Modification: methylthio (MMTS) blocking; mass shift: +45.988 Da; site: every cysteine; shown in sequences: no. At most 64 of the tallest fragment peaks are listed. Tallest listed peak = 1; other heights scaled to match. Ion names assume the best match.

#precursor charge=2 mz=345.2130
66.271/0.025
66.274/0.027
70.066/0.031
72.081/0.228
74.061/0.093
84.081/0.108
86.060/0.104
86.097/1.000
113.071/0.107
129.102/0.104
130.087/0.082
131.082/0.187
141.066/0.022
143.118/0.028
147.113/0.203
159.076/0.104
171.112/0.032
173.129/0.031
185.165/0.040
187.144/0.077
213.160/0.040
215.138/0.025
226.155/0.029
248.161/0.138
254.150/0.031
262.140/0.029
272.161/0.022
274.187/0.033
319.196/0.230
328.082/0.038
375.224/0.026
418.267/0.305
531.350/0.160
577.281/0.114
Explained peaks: 72.081 = immonium V; 74.061 = immonium T; 84.081 = immonium K-NH3; 86.097 = immonium L/I; 129.102 = y1-H2O; 130.087 = y1-NH3; 131.082 = a2; 141.066 = b2-H2O; 143.118 = int VA-CO; 147.113 = y1; 159.076 = b2; 171.112 = int VA; 185.165 = int IV-CO; 187.144 = int TI-CO; 213.160 = int IV; 215.138 = int TI; 248.161 = y2; 254.150 = b3-H2O; 272.161 = b3; 319.196 = y3; 418.267 = y4; 531.350 = y5
Assignment: GTIVATK, near certain, 99%
Theoretical neutral mass: 688.4119 Da; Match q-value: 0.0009; Protein's organism: Saccharomyces cerevisiae

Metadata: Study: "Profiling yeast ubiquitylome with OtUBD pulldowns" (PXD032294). The sample analysed here came from Saccharomyces cerevisiae. Experimental condition: material: whole cell lysate, affinity pulldown eluate; medium: YPD; time: mid-exponential phase. Digested with trypsin. Instrument of acquisition: Q Exactive.